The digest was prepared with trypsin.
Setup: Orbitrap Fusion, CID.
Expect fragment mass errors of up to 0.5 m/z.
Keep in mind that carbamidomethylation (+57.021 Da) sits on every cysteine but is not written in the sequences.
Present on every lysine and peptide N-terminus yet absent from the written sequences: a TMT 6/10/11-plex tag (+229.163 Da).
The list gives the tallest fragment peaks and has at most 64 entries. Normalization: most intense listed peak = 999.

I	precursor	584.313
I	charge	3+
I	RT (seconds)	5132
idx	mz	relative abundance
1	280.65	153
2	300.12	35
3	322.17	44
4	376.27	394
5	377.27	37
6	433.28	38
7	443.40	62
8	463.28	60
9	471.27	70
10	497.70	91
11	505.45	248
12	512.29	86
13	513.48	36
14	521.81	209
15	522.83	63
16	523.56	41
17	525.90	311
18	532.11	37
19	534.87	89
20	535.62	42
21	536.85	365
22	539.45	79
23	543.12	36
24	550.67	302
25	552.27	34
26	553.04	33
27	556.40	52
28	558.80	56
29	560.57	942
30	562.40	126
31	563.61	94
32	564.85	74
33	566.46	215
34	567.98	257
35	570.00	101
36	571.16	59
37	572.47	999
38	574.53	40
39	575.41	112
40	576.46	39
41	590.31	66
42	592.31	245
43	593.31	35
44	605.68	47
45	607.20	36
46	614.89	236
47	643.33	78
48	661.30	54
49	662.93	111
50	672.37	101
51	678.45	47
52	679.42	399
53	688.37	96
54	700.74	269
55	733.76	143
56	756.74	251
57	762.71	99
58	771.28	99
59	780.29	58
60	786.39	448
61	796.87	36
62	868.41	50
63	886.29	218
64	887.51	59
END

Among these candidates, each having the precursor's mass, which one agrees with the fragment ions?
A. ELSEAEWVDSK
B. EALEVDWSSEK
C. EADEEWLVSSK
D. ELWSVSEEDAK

Answer: B

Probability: 99%
Peak identities:
mz,ion
376.27,y1 +K
505.45,y2 +E
592.31,y3 +S
679.42,y4 +S
433.28,y5++ +W
672.37,b4
536.85,b7++ +VDW
575.41,y3-NH3
868.41,b6-H2O
614.89,b9-H2O++
576.46,y3-NH3 M+1
593.31,y3 M+1